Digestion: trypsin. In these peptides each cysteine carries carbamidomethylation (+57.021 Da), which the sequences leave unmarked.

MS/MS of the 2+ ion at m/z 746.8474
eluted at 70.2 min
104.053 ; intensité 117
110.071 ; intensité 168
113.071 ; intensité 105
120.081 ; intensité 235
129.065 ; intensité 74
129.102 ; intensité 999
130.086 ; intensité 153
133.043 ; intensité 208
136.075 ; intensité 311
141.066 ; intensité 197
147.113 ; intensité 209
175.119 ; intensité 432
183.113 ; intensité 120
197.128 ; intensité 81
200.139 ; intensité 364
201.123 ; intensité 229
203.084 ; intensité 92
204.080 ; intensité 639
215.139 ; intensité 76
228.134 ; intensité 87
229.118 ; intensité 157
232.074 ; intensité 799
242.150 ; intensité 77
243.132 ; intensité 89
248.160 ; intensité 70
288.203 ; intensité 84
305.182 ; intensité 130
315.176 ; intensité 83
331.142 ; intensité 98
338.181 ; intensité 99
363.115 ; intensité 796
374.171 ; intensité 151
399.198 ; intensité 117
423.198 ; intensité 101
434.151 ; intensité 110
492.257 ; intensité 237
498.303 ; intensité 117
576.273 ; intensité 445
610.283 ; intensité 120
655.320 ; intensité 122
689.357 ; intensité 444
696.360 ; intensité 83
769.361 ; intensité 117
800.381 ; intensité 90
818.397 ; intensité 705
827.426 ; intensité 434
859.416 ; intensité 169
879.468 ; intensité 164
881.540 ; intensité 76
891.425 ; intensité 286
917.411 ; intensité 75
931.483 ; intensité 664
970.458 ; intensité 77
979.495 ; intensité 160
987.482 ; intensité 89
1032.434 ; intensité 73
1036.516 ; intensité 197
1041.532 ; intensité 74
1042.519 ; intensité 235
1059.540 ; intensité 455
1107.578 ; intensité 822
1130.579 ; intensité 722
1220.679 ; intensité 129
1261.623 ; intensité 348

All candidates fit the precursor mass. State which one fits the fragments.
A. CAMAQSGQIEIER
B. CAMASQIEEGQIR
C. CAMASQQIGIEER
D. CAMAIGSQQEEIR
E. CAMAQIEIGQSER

E, i.e. CAMAQIEIGQSER.

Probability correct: 99%
Fragment ions: 232.074 b2, 363.115 b3, 1130.579 y10, 818.397 y7, 931.483 y8, 204.080 a2, 1059.540 y9, 576.273 y5, 689.357 y6, 175.119 y1, 1261.623 y11, 1042.519 y9-NH3, 133.043 a1, 104.053 M immonium, 434.151 b4, 331.142 int MAQ, 203.084 int AM, 800.381 y7-H2O, 243.132 int IE, 242.150 int QI, 215.139 int IE-CO, 1041.532 y9-H2O